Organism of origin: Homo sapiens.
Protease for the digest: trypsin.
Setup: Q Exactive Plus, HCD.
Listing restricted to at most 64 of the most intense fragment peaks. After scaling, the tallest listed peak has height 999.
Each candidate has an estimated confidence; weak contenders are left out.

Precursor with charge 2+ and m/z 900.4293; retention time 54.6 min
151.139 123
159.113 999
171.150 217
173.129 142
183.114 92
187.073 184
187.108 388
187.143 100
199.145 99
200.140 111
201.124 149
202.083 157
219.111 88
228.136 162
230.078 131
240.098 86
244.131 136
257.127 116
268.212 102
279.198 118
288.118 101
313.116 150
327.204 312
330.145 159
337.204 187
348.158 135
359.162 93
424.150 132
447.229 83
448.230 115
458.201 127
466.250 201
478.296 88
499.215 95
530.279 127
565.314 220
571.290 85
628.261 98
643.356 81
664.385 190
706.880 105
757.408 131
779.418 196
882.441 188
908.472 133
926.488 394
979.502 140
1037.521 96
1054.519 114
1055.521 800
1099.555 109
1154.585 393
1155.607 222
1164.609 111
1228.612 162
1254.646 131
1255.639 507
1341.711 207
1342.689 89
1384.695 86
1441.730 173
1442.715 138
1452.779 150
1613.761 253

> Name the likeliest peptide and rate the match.
SVGDGETVEFDVVEGEK[+4.0251]
Assignment confidence: 99%

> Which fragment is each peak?
151.139  y1
337.204  y3
466.250  y4
565.314  y5
664.385  y6
779.418  y7
926.488  y8
1055.521  y9
1154.585  y10
1255.639  y11
1384.695  y12
1441.730  y13
1613.761  y15
187.108  b2
244.131  b3
359.162  b4
448.230  y4-H2O
908.472  y8-H2O
1037.521  y9-H2O
628.261  b7-H2O
159.113  a2
171.150  int(VV-CO)
173.129  int(TV-CO)
183.114  int(TV-H2O)
187.073  int(GE)
199.145  int(VV)
201.124  int(TV)
230.078  int(GDG)

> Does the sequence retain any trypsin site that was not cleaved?
No missed cleavages.

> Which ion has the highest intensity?
You are looking at a2 at m/z 159.113, which corresponds to the first 2 residues (SV), charge 1+, minus CO.

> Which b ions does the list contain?
b2, b3 and b4.

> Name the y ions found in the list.
y1, y3, y4, y5, y6, y7, y8, y9, y10, y11, y12, y13 and y15.